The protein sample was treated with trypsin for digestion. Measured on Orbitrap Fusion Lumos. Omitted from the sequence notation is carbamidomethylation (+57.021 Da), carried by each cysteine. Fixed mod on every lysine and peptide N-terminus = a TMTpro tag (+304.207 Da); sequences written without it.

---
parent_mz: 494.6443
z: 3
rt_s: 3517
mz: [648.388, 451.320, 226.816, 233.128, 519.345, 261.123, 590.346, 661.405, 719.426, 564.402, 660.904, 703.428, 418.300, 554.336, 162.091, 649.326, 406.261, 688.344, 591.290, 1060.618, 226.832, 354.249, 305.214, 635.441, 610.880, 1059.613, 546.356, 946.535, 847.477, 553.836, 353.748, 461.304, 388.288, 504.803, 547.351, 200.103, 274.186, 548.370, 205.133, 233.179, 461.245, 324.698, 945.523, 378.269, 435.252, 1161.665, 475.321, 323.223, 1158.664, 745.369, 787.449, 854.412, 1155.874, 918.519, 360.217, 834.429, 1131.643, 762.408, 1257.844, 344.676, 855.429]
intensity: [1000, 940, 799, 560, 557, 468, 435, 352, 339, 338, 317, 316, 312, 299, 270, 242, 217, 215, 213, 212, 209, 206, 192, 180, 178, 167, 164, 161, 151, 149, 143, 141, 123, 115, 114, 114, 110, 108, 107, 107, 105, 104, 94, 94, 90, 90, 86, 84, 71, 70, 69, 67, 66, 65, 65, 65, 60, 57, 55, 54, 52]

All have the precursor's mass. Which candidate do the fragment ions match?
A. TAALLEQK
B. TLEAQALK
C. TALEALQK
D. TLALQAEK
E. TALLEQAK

B, that is, TLEAQALK. The number of matched b and y ions is 2 for A, 9 for B, 3 for C, 3 for D and 2 for E.

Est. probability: 99%
Annotated peaks: y1 +K (451.320); y2 +L (564.402); y3 +A (635.441); b1 +T (406.261); b2 +L (519.345); b3 +E (648.388); b4 +A (719.426); b5 +Q (847.477); b6 +A (918.519); a1 (378.269); whole tag (305.214)